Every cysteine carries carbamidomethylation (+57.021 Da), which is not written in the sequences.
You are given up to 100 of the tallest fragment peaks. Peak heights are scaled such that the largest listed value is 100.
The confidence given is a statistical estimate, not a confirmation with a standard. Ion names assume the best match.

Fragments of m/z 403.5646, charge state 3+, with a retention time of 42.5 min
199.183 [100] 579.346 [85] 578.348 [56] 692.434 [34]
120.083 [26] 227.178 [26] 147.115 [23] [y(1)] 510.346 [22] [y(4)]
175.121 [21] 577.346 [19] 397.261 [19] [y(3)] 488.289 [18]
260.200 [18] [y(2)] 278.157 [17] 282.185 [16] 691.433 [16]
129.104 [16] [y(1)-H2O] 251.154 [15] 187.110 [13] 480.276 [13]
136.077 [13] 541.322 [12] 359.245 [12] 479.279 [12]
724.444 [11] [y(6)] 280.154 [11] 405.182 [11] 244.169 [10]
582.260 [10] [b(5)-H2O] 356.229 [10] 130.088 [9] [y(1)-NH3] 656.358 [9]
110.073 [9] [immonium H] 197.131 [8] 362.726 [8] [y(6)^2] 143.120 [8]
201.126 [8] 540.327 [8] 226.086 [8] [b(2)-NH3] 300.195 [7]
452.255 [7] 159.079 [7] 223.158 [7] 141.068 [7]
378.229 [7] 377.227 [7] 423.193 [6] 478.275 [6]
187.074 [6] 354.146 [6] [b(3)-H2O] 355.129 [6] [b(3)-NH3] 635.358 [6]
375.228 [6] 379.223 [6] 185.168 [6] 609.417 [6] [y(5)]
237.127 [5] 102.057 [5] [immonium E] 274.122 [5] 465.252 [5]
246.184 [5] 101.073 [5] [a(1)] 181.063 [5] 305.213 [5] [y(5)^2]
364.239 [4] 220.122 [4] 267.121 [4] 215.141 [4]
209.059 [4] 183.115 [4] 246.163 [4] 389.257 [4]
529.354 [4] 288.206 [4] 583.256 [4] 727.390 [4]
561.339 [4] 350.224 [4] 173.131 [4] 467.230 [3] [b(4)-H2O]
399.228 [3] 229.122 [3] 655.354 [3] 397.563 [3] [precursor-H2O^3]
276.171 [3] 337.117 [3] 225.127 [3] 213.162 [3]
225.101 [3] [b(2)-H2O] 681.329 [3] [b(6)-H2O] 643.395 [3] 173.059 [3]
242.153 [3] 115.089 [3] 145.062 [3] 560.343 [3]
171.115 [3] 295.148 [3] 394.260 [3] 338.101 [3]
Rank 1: QNEIDVIHIK - 99%
Molecular formula: C53H89N15O17; Theoretical neutral mass: 1207.6561 Da; Explained intensity: 19%; From protein: Cysteine hydrolase family protein (RAK27_04405, A0AAW9JQV2); Position in protein: 44-53; Neutral mass: 1207.672 Da; Order not shown by the fragments: Q1-I4

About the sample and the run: Sample details: material: bacterial cells; medium: meat simulation medium; time: exponential growth phase. The proteins were cleaved with trypsin. Peptides were fragmented with HCD and the spectra were recorded on Q Exactive HF-X.